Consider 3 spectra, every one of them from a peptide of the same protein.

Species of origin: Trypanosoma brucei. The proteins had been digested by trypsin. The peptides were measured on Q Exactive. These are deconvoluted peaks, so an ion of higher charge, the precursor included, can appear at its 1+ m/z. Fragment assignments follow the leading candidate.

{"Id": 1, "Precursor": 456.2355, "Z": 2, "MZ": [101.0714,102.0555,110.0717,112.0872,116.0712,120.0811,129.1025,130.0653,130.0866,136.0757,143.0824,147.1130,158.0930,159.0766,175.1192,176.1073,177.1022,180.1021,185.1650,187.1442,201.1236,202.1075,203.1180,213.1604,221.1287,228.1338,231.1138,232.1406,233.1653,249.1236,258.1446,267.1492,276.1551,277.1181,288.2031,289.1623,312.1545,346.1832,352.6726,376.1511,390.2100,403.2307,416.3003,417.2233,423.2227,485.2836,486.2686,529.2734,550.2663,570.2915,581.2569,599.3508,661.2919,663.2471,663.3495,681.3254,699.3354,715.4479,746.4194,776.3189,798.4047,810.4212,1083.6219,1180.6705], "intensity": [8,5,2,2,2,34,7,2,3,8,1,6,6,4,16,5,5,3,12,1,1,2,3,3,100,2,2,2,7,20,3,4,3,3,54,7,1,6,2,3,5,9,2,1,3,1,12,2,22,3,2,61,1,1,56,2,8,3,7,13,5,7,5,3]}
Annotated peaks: a2 at 221.1287, y5-CH4SO at 599.3508, y5 at 663.3495, y2 at 288.2031, imm F at 120.0811, y4 at 550.2663, b2 at 249.1236, y1 at 175.1192, y4-CH4SO at 486.2686, y3 at 403.2307, y6-CH4SO at 746.4194, y6 at 810.4212, y1-NH3 at 158.0930, int. LM[Oxidation]D at 376.1511, b2-H2O at 231.1138, imm R-NH3 at 112.0872
Best candidate: TFLM[Oxidation]DLR
Posterior probability: 0.99
Could also be: none

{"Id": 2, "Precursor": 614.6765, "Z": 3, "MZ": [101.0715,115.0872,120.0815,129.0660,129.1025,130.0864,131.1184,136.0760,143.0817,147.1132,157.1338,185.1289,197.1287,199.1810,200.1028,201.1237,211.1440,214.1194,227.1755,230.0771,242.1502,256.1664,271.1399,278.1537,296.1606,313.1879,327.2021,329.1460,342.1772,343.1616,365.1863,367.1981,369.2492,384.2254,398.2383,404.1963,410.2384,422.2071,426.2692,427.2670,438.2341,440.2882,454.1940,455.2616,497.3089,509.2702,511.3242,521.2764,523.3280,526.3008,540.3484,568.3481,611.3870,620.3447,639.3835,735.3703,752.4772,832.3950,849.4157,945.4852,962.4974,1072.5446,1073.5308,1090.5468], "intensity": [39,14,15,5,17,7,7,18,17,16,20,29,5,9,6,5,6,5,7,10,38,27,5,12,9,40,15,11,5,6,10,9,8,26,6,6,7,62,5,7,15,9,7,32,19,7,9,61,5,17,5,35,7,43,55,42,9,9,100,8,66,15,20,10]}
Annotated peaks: y8 at 849.4157, y9 at 962.4974, y4 at 422.2071, y5 at 521.2764, b7 at 639.3835, y6 at 620.3447, y7 at 735.3703, int. ALQ at 313.1879, imm Q at 101.0715, int. LQ at 242.1502, b6 at 568.3481, b5 at 455.2616, int. AL at 185.1289, b3 at 256.1664, b4 at 384.2254, int. AL-CO at 157.1338, y10-NH3 at 1073.5308, b2 at 143.0817, y1-H2O at 129.1025, y1 at 147.1132, b5-NH3 at 438.2341, y10-H2O at 1072.5446, a2 at 115.0872, y2 at 278.1537, int. NDV at 329.1460, y3 at 365.1863, int. ND at 230.0771, b4-NH3 at 367.1981, y8-NH3 at 832.3950, int. AIAL at 369.2492, a7 at 611.3870, y1-NH3 at 130.0864, a5 at 427.2670, y4-H2O at 404.1963, int. LND at 343.1616, int. QA at 200.1028, int. LQAI at 426.2692, a6 at 540.3484
Best candidate: AALQAIALQLNDVVGSMK
Posterior probability: 0.99
Could also be: none

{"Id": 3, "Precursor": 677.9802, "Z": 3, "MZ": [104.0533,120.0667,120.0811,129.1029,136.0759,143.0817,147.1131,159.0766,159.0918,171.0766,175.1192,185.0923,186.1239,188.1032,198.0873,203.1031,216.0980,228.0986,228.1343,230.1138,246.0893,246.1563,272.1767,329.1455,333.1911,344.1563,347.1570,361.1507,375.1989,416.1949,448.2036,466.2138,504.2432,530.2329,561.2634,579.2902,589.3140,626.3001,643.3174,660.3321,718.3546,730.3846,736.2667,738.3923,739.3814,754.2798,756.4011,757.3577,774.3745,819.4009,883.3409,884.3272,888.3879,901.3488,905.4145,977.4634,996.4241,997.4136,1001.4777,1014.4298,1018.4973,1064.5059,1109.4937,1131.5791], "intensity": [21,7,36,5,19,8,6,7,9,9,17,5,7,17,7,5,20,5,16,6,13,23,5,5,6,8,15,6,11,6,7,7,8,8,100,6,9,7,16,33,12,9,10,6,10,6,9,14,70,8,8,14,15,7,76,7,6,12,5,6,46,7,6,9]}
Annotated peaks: y5 at 561.2634, y8 at 905.4145, y7 at 774.3745, y9 at 1018.4973, imm F at 120.0811, y6 at 660.3321, y2 at 246.1563, imm M at 104.0533, b2 at 216.0980, imm Y at 136.0759, y1 at 175.1192, y3²⁺ at 188.1032, y8-NH3 at 888.3879, b8-NH3 at 884.3272, int. MN at 246.0893, b9-NH3 at 997.4136, y3 at 375.1989, b7-H2O at 736.2667, y10 at 1131.5791, b8-H2O at 883.3409, y4 at 504.2432, b8 at 901.3488, int. GT at 159.0766, b2-H2O at 198.0873, b9 at 1014.4298, b7 at 754.2798, b9-H2O at 996.4241, b3-H2O at 361.1507, y9-NH3 at 1001.4777
Best candidate: NTYGTGC[Carbamidomethyl]FLLMNVGEEAR
Posterior probability: 0.99
Could also be: none

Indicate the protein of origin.
Glycerol kinase, glycosomal (GK, Q9NJP9).

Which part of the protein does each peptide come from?
TFLMDLR (193-199), NTYGTGCFLLMNVGEEAR (272-289), AALQAIALQLNDVVGSMK (390-407).

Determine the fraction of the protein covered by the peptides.
They cover 8% of the protein, 43 of its 512 residues.